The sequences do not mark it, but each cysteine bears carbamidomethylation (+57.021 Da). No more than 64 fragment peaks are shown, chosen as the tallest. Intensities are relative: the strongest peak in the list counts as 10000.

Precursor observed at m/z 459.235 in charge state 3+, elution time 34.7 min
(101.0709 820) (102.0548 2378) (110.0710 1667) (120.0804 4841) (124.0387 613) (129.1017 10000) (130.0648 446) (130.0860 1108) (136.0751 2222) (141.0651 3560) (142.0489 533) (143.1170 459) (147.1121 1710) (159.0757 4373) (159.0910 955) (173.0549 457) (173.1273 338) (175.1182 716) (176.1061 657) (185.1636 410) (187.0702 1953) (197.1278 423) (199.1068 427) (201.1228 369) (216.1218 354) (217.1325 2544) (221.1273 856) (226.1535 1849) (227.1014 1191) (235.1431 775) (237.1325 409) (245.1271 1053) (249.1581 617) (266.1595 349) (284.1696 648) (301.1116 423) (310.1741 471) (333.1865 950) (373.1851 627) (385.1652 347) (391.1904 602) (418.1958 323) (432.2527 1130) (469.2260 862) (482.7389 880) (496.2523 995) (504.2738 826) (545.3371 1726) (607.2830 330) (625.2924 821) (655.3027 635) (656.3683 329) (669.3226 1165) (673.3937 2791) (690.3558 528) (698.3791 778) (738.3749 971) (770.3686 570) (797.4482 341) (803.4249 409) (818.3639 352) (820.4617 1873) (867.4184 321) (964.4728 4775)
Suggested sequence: GEPKPEIEWYK, probability 0.99
PTMs: none
Chemical formula: C65H94N14O19
Intensity explained: 46%
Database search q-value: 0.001
Precursor neutral mass: 1374.683 Da
Order not shown by the fragments: G1-E2, P3-K4
Assigned peaks: 102.0548 [imm. E], 129.1017 [y1-18], 130.0860 [y1-17], 136.0751 [imm. Y], 147.1121 [y1], 159.0757 [a2], 159.0910 [imm. W], 187.0702 [b2], 310.1741 [y2], 469.2260 [internal PEIE], 482.7389 [y7^2], 496.2523 [y3], 607.2830 [y4-18], 625.2924 [y4], 655.3027 [internal PEIEW], 738.3749 [y5], 818.3639 [internal PEIEWY], 867.4184 [y6], 964.4728 [y7]

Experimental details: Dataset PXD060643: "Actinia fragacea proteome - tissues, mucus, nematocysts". Source organism: Actinia fragacea. Proteins were cut into peptides with trypsin. MS/MS acquired on Q Exactive HF.